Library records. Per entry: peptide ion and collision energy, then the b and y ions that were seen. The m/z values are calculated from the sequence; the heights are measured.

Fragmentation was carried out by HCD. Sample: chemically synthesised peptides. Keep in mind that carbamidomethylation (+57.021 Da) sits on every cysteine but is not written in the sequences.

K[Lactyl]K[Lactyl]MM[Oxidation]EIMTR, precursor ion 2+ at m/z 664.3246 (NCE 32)
175.12;62.0[y1] 276.17;27.8[y2] 398.69;0.7[y6(2+)] 401.24;84.4[b2]
407.21;54.1[y3] 520.29;35.5[y4] 532.28;41.8[b3] 564.27;10.2[y8(2+)]
577.27;1.3[b8(2+)] 649.33;34.2[y5] 679.32;10.0[b4] 796.37;37.7[y6]
808.36;11.0[b5] 921.44;1.5[b6] 927.41;100.0[y7] 1127.53;27.1[y8]
1153.53;0.5[b8]

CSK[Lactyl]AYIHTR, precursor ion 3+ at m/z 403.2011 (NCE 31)
175.12;20.9[y1] 207.12;48.9[y3(2+)] 248.07;0.1[b2] 263.66;18.5[y4(2+)]
276.17;31.2[y2] 345.19;22.2[y5(2+)] 380.71;55.0[y6(2+)] 413.23;100.0[y3]
480.77;30.6[y7(2+)] 524.28;18.3[y8(2+)] 526.31;38.5[y4] 689.37;30.0[y5]
760.41;32.8[y6]

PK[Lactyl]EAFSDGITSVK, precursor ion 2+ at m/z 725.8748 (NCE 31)
147.11;39.6[y1] 246.18;15.7[y2] 298.18;100.0[b2] 333.21;23.7[y3]
360.20;0.4[y7(2+)] 366.68;0.5[b6(2+)] 424.20;0.9[b7(2+)] 427.22;60.6[b3]
434.26;33.2[y4] 452.71;7.0[b8(2+)] 498.26;35.1[b4] 509.25;11.7[b9(2+)]
547.34;3.4[y5] 559.77;5.1[b10(2+)] 604.37;33.5[y6] 645.32;11.5[b5]
677.35;5.8[y12(2+)] 719.39;9.3[y7] 732.36;4.7[b6] 806.43;30.7[y8]
847.38;9.9[b7] 904.40;19.5[b8] 953.49;36.4[y9] 1017.49;5.0[b9]
1024.53;42.0[y10] 1153.57;67.3[y11] 1205.57;1.2[b11] 1304.64;0.9[b12]
1353.69;16.9[y12]

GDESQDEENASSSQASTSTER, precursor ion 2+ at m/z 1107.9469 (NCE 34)
173.06;19.6[b2] 175.12;100.0[y1] 727.82;4.1[y14(2+)] 792.34;3.7[y15(2+)]
1021.92;8.4[y19(2+)] 1454.64;83.5[y14] 1583.68;35.8[y15] 1698.70;12.4[y16]

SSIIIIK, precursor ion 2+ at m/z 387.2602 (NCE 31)
147.11;52.1[y1] 175.07;65.0[b2] 260.20;69.9[y2] 288.16;19.2[b3]
300.23;6.8[y5(2+)] 343.74;2.3[y6(2+)] 373.28;54.2[y3] 401.24;7.1[b4]
486.36;77.2[y4] 514.32;3.5[b5] 599.45;100.0[y5] 627.41;0.8[b6]
686.48;31.8[y6]

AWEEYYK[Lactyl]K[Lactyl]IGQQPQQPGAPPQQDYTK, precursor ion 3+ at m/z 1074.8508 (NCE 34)
147.11;6.0[y1] 248.16;5.0[y2] 258.12;12.7[b2] 387.17;5.8[b3]
411.22;4.9[y3] 440.21;4.0[y7(2+)] 488.74;22.4[y8(2+)] 516.21;6.5[b4]
526.25;5.2[y4] 601.30;2.9[y11(2+)] 654.31;4.7[y5] 679.27;4.3[b5]
782.37;4.3[y6] 842.34;6.5[b6] 879.42;19.2[y7] 976.47;100.0[y8]
1042.45;4.6[b7] 1047.51;6.4[y9] 1104.53;7.8[y10] 1201.58;60.7[y11]
1242.57;7.0[b8] 1355.65;3.1[b9] 1538.72;2.6[b25(2+)] 1554.75;7.5[y14]

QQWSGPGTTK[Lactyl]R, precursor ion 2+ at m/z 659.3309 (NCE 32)
175.12;52.3[y1] 257.12;55.7[b2] 366.21;24.0[y6(2+)] 375.24;16.0[y2]
394.72;5.8[y7(2+)] 438.23;1.1[y8(2+)] 443.20;10.9[b3] 476.28;16.3[y3]
531.27;5.7[y9(2+)] 577.33;12.0[y4] 587.26;3.5[b5] 595.30;2.4[y10(2+)]
634.35;13.1[y5] 684.31;0.9[b6] 731.40;79.1[y6] 741.33;0.7[b7]
788.43;94.5[y7] 875.46;100.0[y8] 943.43;1.4[b9] 1061.54;87.7[y9]
1189.60;3.3[y10]

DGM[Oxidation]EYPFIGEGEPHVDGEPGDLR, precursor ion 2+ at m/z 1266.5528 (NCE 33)
175.12;20.8[y1] 288.20;100.0[y2] 320.09;16.6[b3] 449.13;22.9[b4]
557.30;48.1[y5] 743.37;53.5[y7] 858.40;19.5[y8] 957.46;10.0[y9]
1191.58;52.7[y11] 1563.70;21.0[y15]

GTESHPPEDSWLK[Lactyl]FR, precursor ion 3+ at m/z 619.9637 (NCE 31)
159.08;18.7[b2] 175.12;41.8[y1] 261.66;1.2[y3(2+)] 288.12;4.7[b3]
318.20;5.9[y4(2+)] 322.19;33.6[y2] 411.24;12.4[y5(2+)] 519.21;6.1[b10(2+)]
522.30;94.1[y3] 609.26;4.4[b6] 625.31;4.9[y9(2+)] 635.39;100.0[y4]
673.84;27.2[y10(2+)] 742.37;2.5[y11(2+)] 785.89;5.7[y12(2+)] 821.47;15.2[y5]
835.36;2.5[b8] 850.41;4.7[y13(2+)] 908.50;14.2[y6] 950.39;0.8[b9]
1023.53;9.7[y7] 1037.42;26.9[b10] 1223.50;9.5[b11] 1249.62;5.3[y9]
1336.58;2.5[b12] 1346.67;9.2[y10]

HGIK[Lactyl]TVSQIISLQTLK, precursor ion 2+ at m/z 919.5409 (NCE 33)
147.11;49.0[y1] 195.09;100.0[b2] 260.20;27.7[y2] 308.17;78.0[b3]
361.24;41.4[y3] 489.30;31.0[y4] 508.29;53.7[b4] 518.79;25.2[b9(2+)]
602.39;15.3[y5] 609.34;17.8[b5] 689.42;70.0[y6] 708.40;49.8[b6]
795.44;27.3[b7] 802.50;22.4[y7] 915.59;17.8[y8] 923.49;53.0[b8]
1036.58;68.2[b9] 1043.65;16.1[y9] 1130.68;47.5[y10] 1149.66;45.4[b10]
1229.75;25.0[y11] 1236.69;19.8[b11] 1330.79;46.9[y12] 1530.91;25.5[y13]
1643.99;18.8[y14] 1701.02;20.0[y15]

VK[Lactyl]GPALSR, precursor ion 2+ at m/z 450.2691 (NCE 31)
175.12;5.7[y1] 262.15;3.7[y2] 272.17;3.1[y5(2+)] 300.19;22.0[b2]
300.68;0.1[y6(2+)] 357.21;5.7[b3] 375.24;1.0[y3] 400.73;12.5[y7(2+)]
446.27;2.0[y4] 543.32;15.0[y5] 600.35;100.0[y6] 638.39;0.4[b6]
725.42;0.2[b7] 800.46;15.0[y7]

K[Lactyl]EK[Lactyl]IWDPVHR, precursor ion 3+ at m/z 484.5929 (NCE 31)
156.59;2.5[y2(2+)] 175.12;32.5[y1] 206.13;3.5[y3(2+)] 254.65;49.1[y4(2+)]
312.18;47.0[y2] 322.19;2.1[b4(2+)] 330.17;19.9[b2] 411.25;24.0[y3]
415.23;10.9[b5(2+)] 461.75;1.6[y7(2+)] 472.74;1.7[b6(2+)] 508.30;100.0[y4]
530.28;60.2[b3] 561.81;1.9[y8(2+)] 623.33;14.6[y5] 626.33;1.6[y9(2+)]
643.37;31.5[b4] 809.41;14.4[y6] 829.45;1.3[b5] 922.49;1.1[y7]
944.47;6.4[b6] 1041.53;0.1[b7]

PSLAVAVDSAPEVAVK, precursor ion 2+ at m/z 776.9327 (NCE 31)
147.11;12.2[y1] 185.09;38.7[b2] 246.18;7.4[y2] 298.18;49.0[b3]
317.22;11.2[y3] 369.21;100.0[b4] 416.29;12.0[y4] 468.28;31.2[b5]
507.78;0.4[y10(2+)] 539.32;27.8[b6] 592.83;0.5[y12(2+)] 638.39;5.4[b7]
642.38;38.6[y6] 713.42;12.9[y7] 753.41;5.7[b8] 800.45;26.1[y8]
911.48;3.1[b10] 915.48;32.4[y9] 1008.54;0.2[b11] 1014.55;38.5[y10]
1085.58;72.9[y11] 1137.58;2.2[b12] 1184.65;30.0[y12] 1236.65;0.2[b13]
1255.69;16.2[y13] 1307.68;0.6[b14] 1368.77;3.2[y14] 1455.81;4.0[y15]

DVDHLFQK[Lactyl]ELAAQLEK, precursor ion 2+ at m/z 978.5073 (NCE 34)
147.11;39.5[y1] 276.16;20.9[y2] 330.13;23.4[b3] 389.24;23.9[y3]
467.19;61.2[b4] 517.30;10.0[y4] 528.26;17.0[b8(2+)] 580.27;42.1[b5]
588.34;24.2[y5] 592.78;19.2[b9(2+)] 649.32;12.3[b10(2+)] 659.37;15.6[y6]
727.34;16.6[b6] 772.46;19.2[y7] 813.95;22.0[y13(2+)] 855.40;22.3[b7]
901.50;17.6[y8] 920.99;100.0[y15(2+)] 1055.52;21.9[b8] 1101.61;16.1[y9]
1184.56;31.4[b9] 1297.64;25.9[b10] 1368.68;20.9[b11] 1376.74;39.9[y11]
1439.72;12.8[b12]